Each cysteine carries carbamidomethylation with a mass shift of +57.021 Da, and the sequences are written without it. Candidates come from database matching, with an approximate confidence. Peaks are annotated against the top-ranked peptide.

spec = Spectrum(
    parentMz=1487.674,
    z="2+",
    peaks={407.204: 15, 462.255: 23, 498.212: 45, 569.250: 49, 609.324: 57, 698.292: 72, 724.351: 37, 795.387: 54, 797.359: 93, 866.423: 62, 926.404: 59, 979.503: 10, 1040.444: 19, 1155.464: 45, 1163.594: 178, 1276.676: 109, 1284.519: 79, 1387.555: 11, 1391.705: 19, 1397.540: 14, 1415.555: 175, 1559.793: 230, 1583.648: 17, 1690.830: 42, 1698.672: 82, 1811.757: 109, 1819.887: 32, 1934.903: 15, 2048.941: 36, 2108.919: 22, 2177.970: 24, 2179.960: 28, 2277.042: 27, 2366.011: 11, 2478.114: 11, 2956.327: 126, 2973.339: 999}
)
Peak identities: 462.255 y4 | 498.212 b4 | 569.250 b5 | 609.324 y5 | 698.292 b6 | 724.351 y6 | 795.387 y7 | 797.359 b7 | 866.423 y8 | 926.404 b8 | 979.503 y9 | 1040.444 b9 | 1155.464 b10 | 1163.594 y11 | 1276.676 y12 | 1284.519 b11 | 1387.555 a12 | 1391.705 y13 | 1397.540 b12-H2O | 1415.555 b12 | 1559.793 y15 | 1583.648 b14 | 1690.830 y16 | 1698.672 b15 | 1811.757 b16 | 1819.887 y17 | 1934.903 y18 | 2048.941 y19 | 2108.919 b19 | 2177.970 y20 | 2179.960 b20 | 2277.042 y21 | 2366.011 b22
Sequences that fit: {"SHCIAEVENDEMPADLPSLAADFVESK": "firm, 99%"}
Modifications: only the fixed ones
Molecular formula: C126H196N32O47S2
Cleavages seen: 18 of 26
Protein match: Albumin (ALB, P02768)
Protein's organism: Homo sapiens
Precursor neutral mass: 2973.333 Da

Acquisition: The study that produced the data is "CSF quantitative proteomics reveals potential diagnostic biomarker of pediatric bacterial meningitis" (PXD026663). Sample: Homo sapiens. The digesting enzyme was trypsin. Which instrument? Q Exactive. Fragments with a clear isotope pattern were recalculated as singly charged ions.